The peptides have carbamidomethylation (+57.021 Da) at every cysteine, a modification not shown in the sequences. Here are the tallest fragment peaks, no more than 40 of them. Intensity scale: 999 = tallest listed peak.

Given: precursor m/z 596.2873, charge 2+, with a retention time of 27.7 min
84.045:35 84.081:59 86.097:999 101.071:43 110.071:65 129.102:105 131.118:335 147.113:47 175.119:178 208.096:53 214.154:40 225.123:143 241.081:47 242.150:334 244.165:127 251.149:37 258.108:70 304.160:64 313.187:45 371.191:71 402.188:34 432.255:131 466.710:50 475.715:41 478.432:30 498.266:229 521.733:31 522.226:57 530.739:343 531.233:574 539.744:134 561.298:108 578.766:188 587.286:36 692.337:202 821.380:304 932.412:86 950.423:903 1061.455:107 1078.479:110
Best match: IQEEMEKER
Chance of being right: 0.99
Mods: none | Elemental formula: C48H82N14O19S | Theoretical neutral mass: 1190.5601 Da | Error: -0.1 ppm | Intensity explained: 79% | Bond coverage: 8 of 8 | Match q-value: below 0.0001 | Species: Mus musculus | Observed mass: 1190.560 Da
Peak assignments:
- y1, 175.12
- y2, 304.16
- y3, 432.26
- y4, 561.30
- y5, 692.34
- y6, 821.38
- y7, 950.42
- y7²⁺, 475.72
- y8, 1078.48
- y8²⁺, 539.74
- b2, 242.15
- b3, 371.19
- y6-H2O²⁺, 402.19
- y7-H2O, 932.41
- y7-H2O²⁺, 466.71
- y8-NH3, 1061.46
- y8-H2O²⁺, 530.74
- y8-NH3²⁺, 531.23
- b2-NH3, 225.12
- a2, 214.15
- parent-H2O²⁺, 587.29
- internal QE, 258.11
- imm. E-H2O, 84.05
- imm. K-NH3, 84.08
- imm. L/I, 86.10
- imm. Q, 101.07

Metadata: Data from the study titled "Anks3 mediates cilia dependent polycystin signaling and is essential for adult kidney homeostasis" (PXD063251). organism=Mus musculus. Conditions of this sample: strain: Pkd1 flox/flox; Pax8rtTA; TetOCre; material: primary kidney cell culture; extract: anti-Anks3 immunoprecipitate, 75 kDa gel band. The proteins underwent trypsin digestion. Acquisition was done on Q Exactive Plus.